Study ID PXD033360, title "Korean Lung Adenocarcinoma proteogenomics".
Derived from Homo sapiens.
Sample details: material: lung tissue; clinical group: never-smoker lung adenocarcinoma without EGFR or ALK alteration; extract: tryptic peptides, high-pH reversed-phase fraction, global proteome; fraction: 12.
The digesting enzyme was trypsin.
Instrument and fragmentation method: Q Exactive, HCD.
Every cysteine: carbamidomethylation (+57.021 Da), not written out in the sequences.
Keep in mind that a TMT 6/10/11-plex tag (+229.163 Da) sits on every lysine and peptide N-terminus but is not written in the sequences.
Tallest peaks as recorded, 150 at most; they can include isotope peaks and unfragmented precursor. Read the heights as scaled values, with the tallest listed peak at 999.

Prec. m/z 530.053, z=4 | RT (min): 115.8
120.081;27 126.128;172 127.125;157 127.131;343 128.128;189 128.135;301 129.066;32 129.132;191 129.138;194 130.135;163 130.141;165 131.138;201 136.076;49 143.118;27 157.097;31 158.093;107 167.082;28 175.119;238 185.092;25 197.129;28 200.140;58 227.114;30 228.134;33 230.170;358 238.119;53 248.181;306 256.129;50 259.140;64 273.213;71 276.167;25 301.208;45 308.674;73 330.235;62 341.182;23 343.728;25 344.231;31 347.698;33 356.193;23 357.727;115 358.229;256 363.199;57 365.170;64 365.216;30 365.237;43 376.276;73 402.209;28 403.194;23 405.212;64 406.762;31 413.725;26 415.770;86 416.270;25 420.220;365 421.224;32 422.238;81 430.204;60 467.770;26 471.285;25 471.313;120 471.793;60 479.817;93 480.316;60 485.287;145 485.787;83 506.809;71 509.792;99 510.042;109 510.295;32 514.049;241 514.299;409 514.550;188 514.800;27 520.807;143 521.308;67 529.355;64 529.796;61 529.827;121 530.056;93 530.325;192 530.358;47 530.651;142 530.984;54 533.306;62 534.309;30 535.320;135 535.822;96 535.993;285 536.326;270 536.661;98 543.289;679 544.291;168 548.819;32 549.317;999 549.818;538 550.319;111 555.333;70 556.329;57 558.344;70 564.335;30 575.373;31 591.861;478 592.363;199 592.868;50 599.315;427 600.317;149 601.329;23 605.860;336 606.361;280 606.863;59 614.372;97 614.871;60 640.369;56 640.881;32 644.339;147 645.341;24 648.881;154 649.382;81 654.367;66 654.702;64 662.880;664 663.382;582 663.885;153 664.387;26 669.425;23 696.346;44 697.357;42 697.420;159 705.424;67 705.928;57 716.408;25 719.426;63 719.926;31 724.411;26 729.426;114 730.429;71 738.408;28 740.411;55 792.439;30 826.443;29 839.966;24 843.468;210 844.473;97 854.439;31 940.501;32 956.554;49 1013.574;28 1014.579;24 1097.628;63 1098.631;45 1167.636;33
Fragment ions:
y1+	175.119
y2+	276.167
y3+	363.199
y4+	420.220
y5+	533.306
b1+	358.229
b2+	471.313
b3+	558.344
b4++	357.727
b7++	485.287
b8++	520.807
b9+	1097.628
b9++	549.317
b10++	605.860
b11++	662.880
b12++	719.426
y1-NH3+	158.093
y2-NH3+	259.140
y4-H2O+	402.209
y4-NH3+	403.194
y7-CH4SO+	729.426
y8-CH4SO+	843.468
y9-CH4SO+	956.554
y10-CH4SO+	1013.574
b4-NH3+	697.420
b11-NH3++	654.367
a1+	330.235
parent-CH4SO++++	514.049
int(PSA-H2O)	238.119
int(PSA)	256.129
int(AGIN)	356.193
whole tag	230.170
reporter	126.128
reporter	127.125
reporter	127.131
reporter	128.128
reporter	128.135
reporter	129.132
reporter	129.138
reporter	130.135
reporter	130.141
reporter	131.138
y4+ 13C	421.224
b7++ 13C	485.787
parent-CH4SO++++ 13C	514.299
parent-CH4SO++++ 13C2	514.550
parent-CH4SO++++ 13C3	514.800
b8++ 13C	521.308
y5+ 13C	534.309
b9++ 13C	549.818
b9++ 13C2	550.319
b10++ 13C	606.361
b10++ 13C2	606.863
b11++ 13C	663.382
b11++ 13C2	663.885
b11++ 13C3	664.387
b12++ 13C	719.926
y7-CH4SO+ 13C	730.429
y8-CH4SO+ 13C	844.473
y10-CH4SO+ 13C	1014.579
b9+ 13C	1098.631
Shortlist:
1. QISRPSAAGINLM(+15.99)IGSTR (90%)
Mods: oxidation on M13; Chemical formula: C86[13C]4H158N27[15N]O28S; Share of listed intensity explained: 58%; Bond coverage: 15 of 17; From protein: ATP-dependent RNA helicase A (DHX9, Q08211); Location: 1137-1154